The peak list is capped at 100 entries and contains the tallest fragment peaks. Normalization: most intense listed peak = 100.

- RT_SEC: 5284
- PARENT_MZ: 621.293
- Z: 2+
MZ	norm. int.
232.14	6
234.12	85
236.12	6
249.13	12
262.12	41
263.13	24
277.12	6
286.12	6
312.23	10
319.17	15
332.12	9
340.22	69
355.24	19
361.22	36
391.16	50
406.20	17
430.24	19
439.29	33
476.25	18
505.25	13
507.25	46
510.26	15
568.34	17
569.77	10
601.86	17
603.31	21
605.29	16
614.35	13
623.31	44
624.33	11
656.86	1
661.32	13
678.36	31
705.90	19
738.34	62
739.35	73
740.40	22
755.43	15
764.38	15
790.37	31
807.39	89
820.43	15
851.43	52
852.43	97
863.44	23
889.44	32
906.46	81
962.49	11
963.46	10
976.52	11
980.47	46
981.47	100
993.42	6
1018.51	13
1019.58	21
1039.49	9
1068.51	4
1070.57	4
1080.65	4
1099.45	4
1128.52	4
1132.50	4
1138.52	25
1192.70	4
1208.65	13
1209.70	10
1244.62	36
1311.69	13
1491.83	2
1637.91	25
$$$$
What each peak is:
234.12	a2
262.12	b2
361.22	y3
391.16	b3
476.25	y4
605.29	y5-18
623.31	y5
738.34	y6
851.43	y7
980.47	y8
Match: NFEIDFDSVR
How sure: 99%
Chemical formula: C55H80N14O19
Calculated monoisotopic mass: 1240.5724 Da
Explained intensity: 26%
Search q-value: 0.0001
Neutral mass: 1240.571 Da
Order not fixed by the main ion series: N1-F2, S8-R10

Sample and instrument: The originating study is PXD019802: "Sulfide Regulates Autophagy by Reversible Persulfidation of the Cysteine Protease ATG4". The material is from Arabidopsis thaliana. Conditions of this sample: genotype: wild type; material: leaf; treatment: abscisic acid; time: 3 h; medium: soil; extract: persulfidated proteins (tag-switch, streptavidin enrichment). Proteolytic enzyme: trypsin. Acquisition instrument: TripleTOF 5600.